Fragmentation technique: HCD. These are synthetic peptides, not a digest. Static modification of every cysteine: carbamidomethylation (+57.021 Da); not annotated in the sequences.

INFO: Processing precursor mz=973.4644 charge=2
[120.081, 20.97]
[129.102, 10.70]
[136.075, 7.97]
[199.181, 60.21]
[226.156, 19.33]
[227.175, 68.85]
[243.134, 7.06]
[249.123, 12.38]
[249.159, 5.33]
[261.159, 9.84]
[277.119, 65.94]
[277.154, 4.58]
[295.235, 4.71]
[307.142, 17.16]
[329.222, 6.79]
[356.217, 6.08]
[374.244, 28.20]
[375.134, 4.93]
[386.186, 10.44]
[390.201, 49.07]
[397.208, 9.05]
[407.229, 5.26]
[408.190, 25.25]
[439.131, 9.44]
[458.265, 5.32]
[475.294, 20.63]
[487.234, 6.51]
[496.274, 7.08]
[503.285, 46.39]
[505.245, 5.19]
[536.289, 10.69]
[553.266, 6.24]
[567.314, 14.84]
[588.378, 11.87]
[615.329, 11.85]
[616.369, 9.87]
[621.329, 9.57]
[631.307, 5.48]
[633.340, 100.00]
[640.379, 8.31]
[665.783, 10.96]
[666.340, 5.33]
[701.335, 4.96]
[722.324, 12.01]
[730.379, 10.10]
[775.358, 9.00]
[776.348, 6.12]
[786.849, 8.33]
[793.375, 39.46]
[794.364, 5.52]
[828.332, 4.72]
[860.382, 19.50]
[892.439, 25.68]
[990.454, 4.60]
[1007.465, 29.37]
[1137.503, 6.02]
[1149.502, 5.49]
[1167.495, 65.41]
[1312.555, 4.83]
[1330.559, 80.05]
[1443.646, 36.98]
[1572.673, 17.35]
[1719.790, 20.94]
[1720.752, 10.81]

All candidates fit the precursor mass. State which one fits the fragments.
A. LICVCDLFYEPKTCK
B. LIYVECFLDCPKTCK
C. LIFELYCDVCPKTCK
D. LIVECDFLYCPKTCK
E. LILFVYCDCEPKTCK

Candidate C: LIFELYCDVCPKTCK. b and y ions matched in the spectrum: 6 for A, 7 for B, 19 for C, 8 for D and 6 for E.

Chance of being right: 0.99
Fragment ions:
  120.081 imm(F)
  129.102 y1-H2O
  136.075 imm(Y)
  199.181 a2
  226.156 int. PK
  227.175 b2
  243.134 int. EL
  249.123 int. FE-CO
  249.159 int. LY-CO
  261.159 int. IF
  277.119 int. FE
  277.154 int. LY
  307.142 y2
  374.244 b3
  375.134 int. CDV
  386.186 int. CPK
  390.201 int. IFE
  408.190 y3
  439.131 int. YCD
  475.294 a4
  487.234 int. CPKT
  503.285 b4
  536.289 y4
  553.266 int. FELY
  588.378 a5
  615.329 y5-H2O
  616.369 b5
  633.340 y5
  665.783 y10^2
  722.324 y11^2
  775.358 y6-H2O
  776.348 y6-NH3
  786.849 y12^2
  793.375 y6
  860.382 y13^2
  892.439 y7
  1007.465 y8
  1167.495 y9
  1312.555 y10-H2O
  1330.559 y10
  1443.646 y11
  1572.673 y12